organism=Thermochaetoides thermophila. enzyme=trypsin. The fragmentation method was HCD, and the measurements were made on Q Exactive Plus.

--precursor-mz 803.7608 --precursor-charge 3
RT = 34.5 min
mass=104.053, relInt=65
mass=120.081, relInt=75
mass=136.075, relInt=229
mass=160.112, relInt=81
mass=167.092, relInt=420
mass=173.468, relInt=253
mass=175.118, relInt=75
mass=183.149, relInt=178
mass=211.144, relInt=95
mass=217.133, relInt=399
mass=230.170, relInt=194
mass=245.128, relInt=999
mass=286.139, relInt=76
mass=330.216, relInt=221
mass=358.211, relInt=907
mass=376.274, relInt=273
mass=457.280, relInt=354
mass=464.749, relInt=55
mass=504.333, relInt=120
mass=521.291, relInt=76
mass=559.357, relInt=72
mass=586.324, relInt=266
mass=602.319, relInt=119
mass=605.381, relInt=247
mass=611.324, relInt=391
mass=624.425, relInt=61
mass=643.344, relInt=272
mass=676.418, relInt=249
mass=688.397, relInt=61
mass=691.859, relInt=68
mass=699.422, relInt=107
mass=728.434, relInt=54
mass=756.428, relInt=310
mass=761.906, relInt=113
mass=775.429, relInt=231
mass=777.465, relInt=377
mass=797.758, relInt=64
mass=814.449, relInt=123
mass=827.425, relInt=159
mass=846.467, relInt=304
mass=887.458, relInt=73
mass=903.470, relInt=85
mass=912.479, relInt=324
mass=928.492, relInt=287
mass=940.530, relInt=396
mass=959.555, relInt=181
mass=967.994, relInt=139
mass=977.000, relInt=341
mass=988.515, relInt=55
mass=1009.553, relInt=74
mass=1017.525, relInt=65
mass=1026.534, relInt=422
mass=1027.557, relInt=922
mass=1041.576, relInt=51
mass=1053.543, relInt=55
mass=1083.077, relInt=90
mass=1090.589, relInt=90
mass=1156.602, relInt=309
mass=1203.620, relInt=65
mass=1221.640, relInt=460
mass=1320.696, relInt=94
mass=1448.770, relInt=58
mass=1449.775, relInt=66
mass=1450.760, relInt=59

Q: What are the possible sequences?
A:
#1 [+229.1629]-PSATIDGGIDYMLASESIALR (strong)

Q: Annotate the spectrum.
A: 175.118 [y1] | 559.357 [y5] | 688.397 [y6] | 775.429 [y7] | 846.467 [y8] | 959.555 [y9] | 1090.589 [y10] | 699.422 [b5] | 814.449 [b6] | 928.492 [b8] | 1041.576 [b9] | 1156.602 [b10] | 797.758 [precursor-H2O+++] | 104.053 [imm(M)] | 136.075 [imm(Y)] | 230.170 [intact tag]

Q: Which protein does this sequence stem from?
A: Amidophosphoribosyltransferase (CTHT_0062440, G0SE51, Chaetomium thermophilum), residues 202 to 222.

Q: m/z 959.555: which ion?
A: It is y9 at m/z 959.555: the last 9 residues (LASESIALR), charge 1+.

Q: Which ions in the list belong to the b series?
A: b5, b6, b8, b9 and b10.

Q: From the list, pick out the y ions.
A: y1, y5, y6, y7, y8, y9 and y10.